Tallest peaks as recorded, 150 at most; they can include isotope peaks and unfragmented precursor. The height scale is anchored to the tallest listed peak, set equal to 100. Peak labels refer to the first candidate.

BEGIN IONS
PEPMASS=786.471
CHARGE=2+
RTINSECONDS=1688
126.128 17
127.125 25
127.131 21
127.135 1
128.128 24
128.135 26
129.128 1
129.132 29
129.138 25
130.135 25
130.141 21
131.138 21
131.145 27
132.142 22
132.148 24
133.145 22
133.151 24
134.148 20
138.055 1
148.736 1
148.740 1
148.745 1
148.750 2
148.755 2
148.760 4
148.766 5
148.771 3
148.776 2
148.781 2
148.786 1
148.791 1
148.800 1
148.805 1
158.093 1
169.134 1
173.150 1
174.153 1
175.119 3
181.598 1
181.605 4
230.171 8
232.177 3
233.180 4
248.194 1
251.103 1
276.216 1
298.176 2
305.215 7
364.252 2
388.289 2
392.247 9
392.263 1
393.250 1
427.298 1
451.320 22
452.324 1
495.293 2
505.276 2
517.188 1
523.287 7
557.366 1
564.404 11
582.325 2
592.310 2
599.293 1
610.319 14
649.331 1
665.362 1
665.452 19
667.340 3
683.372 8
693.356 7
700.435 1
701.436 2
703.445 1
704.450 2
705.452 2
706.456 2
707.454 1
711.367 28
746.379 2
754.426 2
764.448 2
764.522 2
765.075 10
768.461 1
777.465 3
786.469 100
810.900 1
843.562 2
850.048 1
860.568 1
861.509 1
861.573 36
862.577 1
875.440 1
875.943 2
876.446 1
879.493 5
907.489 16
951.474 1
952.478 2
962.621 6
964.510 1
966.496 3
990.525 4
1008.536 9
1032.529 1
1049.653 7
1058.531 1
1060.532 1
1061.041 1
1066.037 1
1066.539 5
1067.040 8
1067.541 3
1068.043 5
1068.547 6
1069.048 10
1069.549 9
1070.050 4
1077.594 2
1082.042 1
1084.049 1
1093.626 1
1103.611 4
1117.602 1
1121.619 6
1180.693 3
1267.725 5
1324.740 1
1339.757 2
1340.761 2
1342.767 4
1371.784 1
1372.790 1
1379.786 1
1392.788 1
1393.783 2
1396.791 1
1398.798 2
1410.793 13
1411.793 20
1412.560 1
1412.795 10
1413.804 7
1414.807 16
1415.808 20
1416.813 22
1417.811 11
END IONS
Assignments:
451.320  y1+ +K[TMTpro]
564.404  y2+ +L
665.452  y3+ +T
764.522  y4+ +V
861.573  y5+ +P
962.621  y6+ +T
1049.653  y7+ +S
1180.693  y8+ +M
392.247  b1+ +[TMTpro]-S
523.287  b2+ +M
610.319  b3+ +S
711.367  b4+ +T
907.489  b6+ +PV
1008.536  b7+ +T
1121.619  b8+ +L
843.562  y5-H2O+
505.276  b2-H2O+
592.310  b3-H2O+
693.356  b4-H2O+
990.525  b7-H2O+
1103.611  b8-H2O+
364.252  a1+
495.293  a2+
582.325  a3+
683.372  a4+
879.493  a6+
1093.626  a8+
777.465  prec-H2O++
786.469  prec++
298.176  TPV internal
305.215  whole tag
126.128  reporter ion
127.125  reporter ion
127.131  reporter ion
127.135  reporter ion
128.128  reporter ion
128.135  reporter ion
129.128  reporter ion
129.132  reporter ion
129.138  reporter ion
130.135  reporter ion
130.141  reporter ion
131.138  reporter ion
131.145  reporter ion
132.142  reporter ion
132.148  reporter ion
133.145  reporter ion
133.151  reporter ion
134.148  reporter ion
393.250  b1+ iso1
452.324  y1+ iso1
862.577  y5+ iso1
Putative IDs:
- [TMTpro]-SMSTPVTLK[TMTpro] | almost certain, 99%
Modified residues: a TMTpro tag on the N-terminus and a TMTpro tag on K9; Molecular formula: C57[13C]14H124N12[15N]4O20S; Matched intensity: 70%; Neutral mass: 1570.927 Da; Residues the ladder does not order: none

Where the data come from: This one is from Mus musculus. The sample: multiplex: pooled TMTpro-16plex channels of mixed experimental conditions. Proteins were cut into peptides with trypsin. Tandem mass spectra were obtained on Orbitrap Eclipse by means of HCD fragmentation.